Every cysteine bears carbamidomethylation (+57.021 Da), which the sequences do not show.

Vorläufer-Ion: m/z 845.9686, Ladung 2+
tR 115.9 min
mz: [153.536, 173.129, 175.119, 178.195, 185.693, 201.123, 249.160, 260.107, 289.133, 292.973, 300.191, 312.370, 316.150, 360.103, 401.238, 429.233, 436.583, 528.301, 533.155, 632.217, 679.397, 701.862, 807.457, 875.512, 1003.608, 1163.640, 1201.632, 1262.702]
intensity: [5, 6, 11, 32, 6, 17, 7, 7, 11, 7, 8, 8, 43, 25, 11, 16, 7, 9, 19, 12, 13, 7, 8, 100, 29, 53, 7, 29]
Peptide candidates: {"SLDIVCKPVPFFLR": 0.99}
Mods: only the fixed ones; Share of listed intensity explained: 70%; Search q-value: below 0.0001; Source protein: Large ribosomal subunit protein uL15m (MRPL15, Q9P015); Position in protein: 183-196; Species: Homo sapiens; Measured neutral mass: 1689.923 Da
What each peak is:
173.129  a2
175.119  y1
201.123  b2
260.107  int(VC)
289.133  int(CK)
316.150  b3
401.238  a4
429.233  b4
528.301  b5
679.397  y5
875.512  y7
1003.608  y8
1163.640  y9
1262.702  y10

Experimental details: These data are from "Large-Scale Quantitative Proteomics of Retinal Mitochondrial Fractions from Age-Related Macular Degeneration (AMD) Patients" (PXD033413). In terms of species, the sample is from Homo sapiens. Sample details: material: retinal pigment epithelium, organelle-enriched fraction; clinical group: early AMD (Minnesota Grading System stage 2). Protein digestion was performed with trypsin. The peptides were measured on Orbitrap Fusion Lumos.